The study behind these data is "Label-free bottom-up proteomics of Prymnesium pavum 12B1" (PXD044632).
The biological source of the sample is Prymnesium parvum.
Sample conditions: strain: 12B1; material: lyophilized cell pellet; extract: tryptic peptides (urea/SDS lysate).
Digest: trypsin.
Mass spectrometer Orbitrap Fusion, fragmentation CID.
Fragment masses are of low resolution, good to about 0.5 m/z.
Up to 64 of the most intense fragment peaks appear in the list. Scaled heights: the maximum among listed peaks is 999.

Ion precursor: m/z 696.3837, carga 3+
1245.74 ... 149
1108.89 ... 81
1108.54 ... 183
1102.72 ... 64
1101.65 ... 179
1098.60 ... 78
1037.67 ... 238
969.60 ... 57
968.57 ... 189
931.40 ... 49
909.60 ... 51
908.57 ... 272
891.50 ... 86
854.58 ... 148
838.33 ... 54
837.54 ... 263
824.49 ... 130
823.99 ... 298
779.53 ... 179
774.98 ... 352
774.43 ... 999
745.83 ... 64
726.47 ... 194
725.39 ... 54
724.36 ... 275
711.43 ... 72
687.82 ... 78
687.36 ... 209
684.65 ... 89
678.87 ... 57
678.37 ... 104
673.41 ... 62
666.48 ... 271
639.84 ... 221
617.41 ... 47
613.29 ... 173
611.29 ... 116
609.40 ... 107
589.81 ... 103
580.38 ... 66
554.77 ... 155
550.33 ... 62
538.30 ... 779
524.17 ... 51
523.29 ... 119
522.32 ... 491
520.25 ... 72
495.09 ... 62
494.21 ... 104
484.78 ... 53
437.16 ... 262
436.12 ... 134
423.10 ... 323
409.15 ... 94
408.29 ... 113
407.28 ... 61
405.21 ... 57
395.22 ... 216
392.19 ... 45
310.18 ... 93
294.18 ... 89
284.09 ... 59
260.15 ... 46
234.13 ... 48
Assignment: EPTLVGKPSPLMIDYIVSK
Posterior probability: 0.99
Formula: C96H159N21O28S
Cleavages seen: 10 of 18
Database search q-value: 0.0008
Measured neutral mass: 2086.129 Da
Residues whose order the peaks leave open: E1-P2, T3-L4, K7-S9, P10-L11, Y15-V17, S18-K19
Peak labels:
1245.74 ... 149 "none"
1108.89 ... 81 "none"
1108.54 ... 183 "none"
1102.72 ... 64 "b11-H2O iso1"
1101.65 ... 179 "b11-H2O"
1098.60 ... 78 "none"
1037.67 ... 238 "none"
969.60 ... 57 "y8 iso1"
968.57 ... 189 "y8"
931.40 ... 49 "y17^2"
909.60 ... 51 "none"
908.57 ... 272 "none"
891.50 ... 86 "b9-H2O"
854.58 ... 148 "none"
838.33 ... 54 "none"
837.54 ... 263 "y7"
824.49 ... 130 "none"
823.99 ... 298 "y15^2"
779.53 ... 179 "none"
774.98 ... 352 "none"
774.43 ... 999 "y14^2"
745.83 ... 64 "y13^2"
726.47 ... 194 "none"
725.39 ... 54 "none"
724.36 ... 275 "y6"
711.43 ... 72 "none"
687.82 ... 78 "none"
687.36 ... 209 "none"
684.65 ... 89 "none"
678.87 ... 57 "none"
678.37 ... 104 "none"
673.41 ... 62 "none"
666.48 ... 271 "none"
639.84 ... 221 "none"
617.41 ... 47 "none"
613.29 ... 173 "none"
611.29 ... 116 "none"
609.40 ... 107 "y5"
589.81 ... 103 "y10^2"
580.38 ... 66 "none"
554.77 ... 155 "none"
550.33 ... 62 "none"
538.30 ... 779 "none"
524.17 ... 51 "none"
523.29 ... 119 "b5-H2O iso1"
522.32 ... 491 "b5-H2O"
520.25 ... 72 "none"
495.09 ... 62 "none"
494.21 ... 104 "none"
484.78 ... 53 "y8^2"
437.16 ... 262 "none"
436.12 ... 134 "none"
423.10 ... 323 "b4-H2O"
409.15 ... 94 "none"
408.29 ... 113 "none"
407.28 ... 61 "none"
405.21 ... 57 "none"
395.22 ... 216 "none"
392.19 ... 45 "none"
310.18 ... 93 "b3-H2O"
294.18 ... 89 "none"
284.09 ... 59 "none"
260.15 ... 46 "none"
234.13 ... 48 "y2"